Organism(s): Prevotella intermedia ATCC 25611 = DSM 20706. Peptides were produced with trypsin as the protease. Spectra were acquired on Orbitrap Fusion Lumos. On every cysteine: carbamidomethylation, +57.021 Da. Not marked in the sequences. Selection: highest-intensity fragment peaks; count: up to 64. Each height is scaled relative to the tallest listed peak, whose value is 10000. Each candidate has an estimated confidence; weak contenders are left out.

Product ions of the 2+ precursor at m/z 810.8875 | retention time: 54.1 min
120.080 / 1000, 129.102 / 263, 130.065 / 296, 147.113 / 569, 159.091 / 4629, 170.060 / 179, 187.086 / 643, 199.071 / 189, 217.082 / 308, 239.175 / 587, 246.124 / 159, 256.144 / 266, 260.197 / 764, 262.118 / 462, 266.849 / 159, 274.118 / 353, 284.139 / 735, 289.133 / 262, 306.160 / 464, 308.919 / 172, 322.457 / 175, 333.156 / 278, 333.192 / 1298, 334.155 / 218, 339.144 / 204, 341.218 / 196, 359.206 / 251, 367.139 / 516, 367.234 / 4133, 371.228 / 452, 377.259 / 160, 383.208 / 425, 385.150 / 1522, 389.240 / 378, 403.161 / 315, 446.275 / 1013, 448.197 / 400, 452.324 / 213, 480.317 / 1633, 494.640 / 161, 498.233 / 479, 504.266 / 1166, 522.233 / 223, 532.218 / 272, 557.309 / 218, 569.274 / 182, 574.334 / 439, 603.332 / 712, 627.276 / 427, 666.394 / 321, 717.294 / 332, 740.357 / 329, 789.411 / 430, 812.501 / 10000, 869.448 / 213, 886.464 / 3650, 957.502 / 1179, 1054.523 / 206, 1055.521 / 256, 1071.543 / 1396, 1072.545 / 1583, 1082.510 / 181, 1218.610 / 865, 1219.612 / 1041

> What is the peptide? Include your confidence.
1. ESWFNAPWVDELK (very strong)

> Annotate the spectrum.
147.113 is y1, 260.197 is y2, 389.240 is y3, 504.266 is y4, 603.332 is y5, 789.411 is y6, 886.464 is y7, 957.502 is y8, 1071.543 is y9, 1218.610 is y10, 217.082 is b2, 403.161 is b3, 129.102 is y1-H2O, 371.228 is y3-H2O, 1054.523 is y9-NH3, 199.071 is b2-H2O, 385.150 is b3-H2O, 532.218 is b4-H2O, 717.294 is b6-H2O, 333.156 is internal FNA, 383.208 is internal PWV, 448.197 is internal WFN, 498.233 is internal PWVD, 627.276 is internal PWVDE, 740.357 is internal PWVDEL, 120.080 is imm(F), 159.091 is imm(W), 1055.521 is y9-NH3 iso1, 1072.545 is y9 iso1, 1219.612 is y10 iso1

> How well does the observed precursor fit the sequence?
The m/z should be 810.8883 in theory, so the error is -1.0 ppm.